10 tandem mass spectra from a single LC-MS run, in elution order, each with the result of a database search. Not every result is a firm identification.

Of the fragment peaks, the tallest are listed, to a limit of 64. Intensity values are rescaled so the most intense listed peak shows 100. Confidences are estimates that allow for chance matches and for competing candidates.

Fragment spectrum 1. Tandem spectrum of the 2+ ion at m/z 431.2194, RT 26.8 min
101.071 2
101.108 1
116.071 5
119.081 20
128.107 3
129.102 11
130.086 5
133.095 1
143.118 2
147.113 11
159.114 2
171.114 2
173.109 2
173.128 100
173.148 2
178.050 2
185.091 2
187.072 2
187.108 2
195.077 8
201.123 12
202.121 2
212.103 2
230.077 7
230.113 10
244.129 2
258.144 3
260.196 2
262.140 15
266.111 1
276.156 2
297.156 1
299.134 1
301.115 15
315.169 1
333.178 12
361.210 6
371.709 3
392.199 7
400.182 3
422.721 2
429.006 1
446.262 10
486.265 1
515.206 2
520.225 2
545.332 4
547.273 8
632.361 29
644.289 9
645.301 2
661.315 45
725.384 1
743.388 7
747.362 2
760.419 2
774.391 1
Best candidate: SLNDVGEK
Certainty: 80%
Runners-up: SLEAQADK (5%)
More than one sequence is compatible with the scan.
Peak assignments (top candidate): 101.11 -> K immonium | 129.10 -> y_1-H2O | 130.09 -> y_1-NH3 | 147.11 -> y_1 | 173.13 -> a_2 | 187.07 -> int. GE | 201.12 -> b_2 | 230.08 -> int. ND | 258.14 -> y_2-H2O | 276.16 -> y_2 | 297.16 -> b_3-H2O | 315.17 -> b_3 | 333.18 -> y_3 | 547.27 -> y_5 | 644.29 -> y_6-NH3 | 661.32 -> y_6 | 774.39 -> y_7

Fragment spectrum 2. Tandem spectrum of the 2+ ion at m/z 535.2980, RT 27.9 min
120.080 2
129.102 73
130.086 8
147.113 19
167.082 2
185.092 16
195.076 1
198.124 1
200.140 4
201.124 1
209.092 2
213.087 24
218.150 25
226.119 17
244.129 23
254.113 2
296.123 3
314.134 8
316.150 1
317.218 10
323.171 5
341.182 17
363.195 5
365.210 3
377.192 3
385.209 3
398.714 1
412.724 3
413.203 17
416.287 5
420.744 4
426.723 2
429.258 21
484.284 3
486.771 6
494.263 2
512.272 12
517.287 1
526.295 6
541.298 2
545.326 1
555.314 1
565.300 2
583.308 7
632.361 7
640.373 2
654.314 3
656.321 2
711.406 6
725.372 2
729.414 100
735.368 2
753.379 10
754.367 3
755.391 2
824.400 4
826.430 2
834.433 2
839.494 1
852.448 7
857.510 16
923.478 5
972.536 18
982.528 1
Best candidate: none found

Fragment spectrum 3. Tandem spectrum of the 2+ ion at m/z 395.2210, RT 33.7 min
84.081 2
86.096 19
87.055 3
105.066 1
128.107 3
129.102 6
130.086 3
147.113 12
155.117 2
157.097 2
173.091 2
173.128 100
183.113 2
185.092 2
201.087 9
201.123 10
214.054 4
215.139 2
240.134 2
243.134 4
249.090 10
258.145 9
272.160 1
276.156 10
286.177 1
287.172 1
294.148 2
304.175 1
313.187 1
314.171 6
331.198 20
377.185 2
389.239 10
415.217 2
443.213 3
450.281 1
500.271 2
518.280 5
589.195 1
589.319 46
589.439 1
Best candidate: SLAEIEK
Certainty: 45%
Runners-up: SLAELEK (45%)
The I/L forms fit the peaks equally well.
Peak assignments (top candidate): 84.08 -> K-NH3 immonium | 86.10 -> L/I immonium | 129.10 -> y_1-H2O | 130.09 -> y_1-NH3 | 147.11 -> y_1 | 173.09 -> int. AE-CO | 173.13 -> a_2 | 183.11 -> b_2-H2O | 201.09 -> int. AE | 201.12 -> b_2 | 215.14 -> int. EI-CO | 243.13 -> int. EI | 258.15 -> y_2-H2O | 272.16 -> b_3 | 276.16 -> y_2 | 314.17 -> int. LAE | 389.24 -> y_3 | 443.21 -> int. AEIE | 500.27 -> y_4-H2O | 518.28 -> y_4 | 589.32 -> y_5

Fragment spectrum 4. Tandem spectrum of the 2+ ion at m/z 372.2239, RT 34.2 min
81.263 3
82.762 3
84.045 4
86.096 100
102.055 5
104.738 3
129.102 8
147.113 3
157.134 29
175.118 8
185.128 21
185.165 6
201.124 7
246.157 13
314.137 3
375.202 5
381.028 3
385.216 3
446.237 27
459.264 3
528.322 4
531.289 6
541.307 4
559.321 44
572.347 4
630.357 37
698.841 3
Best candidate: LALAEAR
Certainty: 95%
Calculated mass: 742.4337 Da
Explained intensity: 83%
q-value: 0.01
Peak assignments: 84.05 -> E-H2O immonium | 86.10 -> L/I immonium | 102.06 -> E immonium | 157.13 -> a_2 | 175.12 -> y_1 | 185.13 -> b_2 | 246.16 -> y_2 | 375.20 -> y_3 | 446.24 -> y_4 | 541.31 -> y_5-H2O | 559.32 -> y_5 | 630.36 -> y_6

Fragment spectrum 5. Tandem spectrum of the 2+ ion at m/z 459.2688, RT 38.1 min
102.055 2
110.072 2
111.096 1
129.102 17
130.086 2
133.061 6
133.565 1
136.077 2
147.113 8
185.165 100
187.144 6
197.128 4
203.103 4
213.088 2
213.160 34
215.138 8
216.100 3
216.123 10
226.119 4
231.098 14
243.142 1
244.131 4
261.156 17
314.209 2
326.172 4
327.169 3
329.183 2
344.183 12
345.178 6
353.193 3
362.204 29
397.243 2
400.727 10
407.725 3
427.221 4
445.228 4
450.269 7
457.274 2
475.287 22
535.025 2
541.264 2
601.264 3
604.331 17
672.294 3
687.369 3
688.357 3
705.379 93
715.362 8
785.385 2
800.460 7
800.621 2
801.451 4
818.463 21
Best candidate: VLTEITNK
Certainty: 90%
Calculated mass: 916.5229 Da
Explained intensity: 86%
Peak assignments: 102.06 -> E immonium | 129.10 -> y_1-H2O | 130.09 -> y_1-NH3 | 147.11 -> y_1 | 185.17 -> a_2 | 187.14 -> int. LT-CO | 197.13 -> int. LT-H2O | 203.10 -> int. TE-CO | 213.09 -> int. TE-H2O | 213.16 -> b_2 | 215.14 -> int. LT | 216.10 -> int. TN | 231.10 -> int. TE | 244.13 -> y_2-NH3 | 261.16 -> y_2 | 314.21 -> b_3 | 329.18 -> int. ITN | 344.18 -> y_6-H2O++ | 345.18 -> y_3-NH3 | 353.19 -> y_6++ | 362.20 -> y_3 | 400.73 -> y_7-H2O++ | 445.23 -> int. TEIT | 457.27 -> y_4-H2O | 475.29 -> y_4 | 604.33 -> y_5 | 687.37 -> y_6-H2O | 688.36 -> y_6-NH3 | 705.38 -> y_6 | 800.46 -> y_7-H2O | 818.46 -> y_7

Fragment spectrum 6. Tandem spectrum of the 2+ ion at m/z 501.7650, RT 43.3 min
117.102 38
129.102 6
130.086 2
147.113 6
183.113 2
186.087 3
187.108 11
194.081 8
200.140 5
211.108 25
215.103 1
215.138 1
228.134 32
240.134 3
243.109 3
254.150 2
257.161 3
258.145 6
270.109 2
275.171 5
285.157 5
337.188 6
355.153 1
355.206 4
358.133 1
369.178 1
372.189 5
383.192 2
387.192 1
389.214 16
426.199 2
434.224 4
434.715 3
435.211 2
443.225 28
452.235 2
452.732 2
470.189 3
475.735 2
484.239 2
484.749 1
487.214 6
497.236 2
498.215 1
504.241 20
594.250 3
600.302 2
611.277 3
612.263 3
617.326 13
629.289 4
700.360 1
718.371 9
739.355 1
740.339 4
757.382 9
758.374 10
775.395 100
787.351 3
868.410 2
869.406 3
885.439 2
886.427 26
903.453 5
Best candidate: NIGLESNQK
Certainty: 80%
Peak assignments: 129.10 -> y_1-H2O | 130.09 -> y_1-NH3 | 147.11 -> y_1 | 200.14 -> a_2 | 211.11 -> b_2-NH3 | 228.13 -> b_2 | 243.11 -> int. NQ | 257.16 -> a_3 | 258.15 -> y_2-NH3 | 275.17 -> y_2 | 285.16 -> b_3 | 372.19 -> y_3-NH3 | 389.21 -> y_3 | 700.36 -> y_6-H2O | 718.37 -> y_6 | 757.38 -> y_7-H2O | 758.37 -> y_7-NH3 | 775.40 -> y_7

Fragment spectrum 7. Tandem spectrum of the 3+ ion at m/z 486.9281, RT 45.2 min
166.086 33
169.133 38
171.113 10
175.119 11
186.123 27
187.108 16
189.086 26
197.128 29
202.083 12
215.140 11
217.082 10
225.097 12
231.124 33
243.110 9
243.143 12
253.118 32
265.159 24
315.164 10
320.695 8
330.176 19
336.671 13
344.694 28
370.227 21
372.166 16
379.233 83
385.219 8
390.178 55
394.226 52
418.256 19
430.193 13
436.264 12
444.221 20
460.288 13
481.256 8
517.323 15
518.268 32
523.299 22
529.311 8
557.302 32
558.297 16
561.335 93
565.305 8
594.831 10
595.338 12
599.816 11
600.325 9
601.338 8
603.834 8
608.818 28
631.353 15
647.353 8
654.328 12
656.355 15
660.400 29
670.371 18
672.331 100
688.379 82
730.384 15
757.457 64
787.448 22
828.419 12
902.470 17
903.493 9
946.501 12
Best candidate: none found

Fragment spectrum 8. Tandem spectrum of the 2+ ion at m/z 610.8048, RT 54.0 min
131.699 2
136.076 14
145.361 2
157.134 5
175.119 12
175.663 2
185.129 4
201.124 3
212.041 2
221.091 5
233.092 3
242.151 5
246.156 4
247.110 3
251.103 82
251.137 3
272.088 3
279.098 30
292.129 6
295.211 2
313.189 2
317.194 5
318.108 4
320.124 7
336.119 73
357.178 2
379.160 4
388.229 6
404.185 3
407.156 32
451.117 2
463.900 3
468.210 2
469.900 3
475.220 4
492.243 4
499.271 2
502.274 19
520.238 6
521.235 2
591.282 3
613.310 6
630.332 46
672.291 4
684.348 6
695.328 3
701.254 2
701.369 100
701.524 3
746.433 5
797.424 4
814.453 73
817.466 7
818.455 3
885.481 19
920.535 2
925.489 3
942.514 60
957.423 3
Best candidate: TSM(+15.99)ALLFEHR
Certainty: 55%
Peak assignments: 157.13 -> int. AL-CO | 175.12 -> y_1 | 185.13 -> int. AL | 318.11 -> b_3-H2O | 336.12 -> b_3 | 379.16 -> a_4 | 407.16 -> b_4 | 492.24 -> a_5 | 520.24 -> b_5 | 684.35 -> y_5-NH3 | 701.37 -> y_5 | 797.42 -> y_6-NH3 | 814.45 -> y_6 | 885.48 -> y_7

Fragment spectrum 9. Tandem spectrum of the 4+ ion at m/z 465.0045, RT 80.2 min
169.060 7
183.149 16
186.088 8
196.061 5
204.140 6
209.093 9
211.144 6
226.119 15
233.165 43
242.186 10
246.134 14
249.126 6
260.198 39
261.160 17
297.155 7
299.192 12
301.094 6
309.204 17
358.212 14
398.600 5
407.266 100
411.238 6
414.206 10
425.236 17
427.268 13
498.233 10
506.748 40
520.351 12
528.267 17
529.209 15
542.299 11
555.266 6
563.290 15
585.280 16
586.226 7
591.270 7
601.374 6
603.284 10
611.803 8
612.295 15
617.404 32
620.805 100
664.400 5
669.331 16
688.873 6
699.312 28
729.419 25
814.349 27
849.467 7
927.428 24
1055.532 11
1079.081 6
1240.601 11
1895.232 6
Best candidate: VPPLIPKTDSDPEHRR
Certainty: 25%
Runners-up: IC(+57.02)IKGSNGKDYTFLLK (20%)
More than one sequence is compatible with the scan.
Peak assignments (top candidate): 407.27 -> b_4 | 414.21 -> y_10+++ | 520.35 -> b_5 | 611.80 -> y_10-H2O++ | 612.30 -> y_10-NH3++ | 617.40 -> b_6 | 620.81 -> y_10++ | 669.33 -> y_11++ | 1240.60 -> y_10

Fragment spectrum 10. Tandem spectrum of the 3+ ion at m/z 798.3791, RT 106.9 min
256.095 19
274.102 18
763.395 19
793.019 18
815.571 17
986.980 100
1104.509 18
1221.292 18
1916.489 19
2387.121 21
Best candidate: C(+57.02)FLQRLSLENC(+57.02)HLTEANC(+57.02)K
Certainty: 30%
Peak assignments: 986.98 -> b_16++

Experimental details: The sample was digested using trypsin. Note that the data were acquired on Orbitrap Exploris 480 with HCD fragmentation.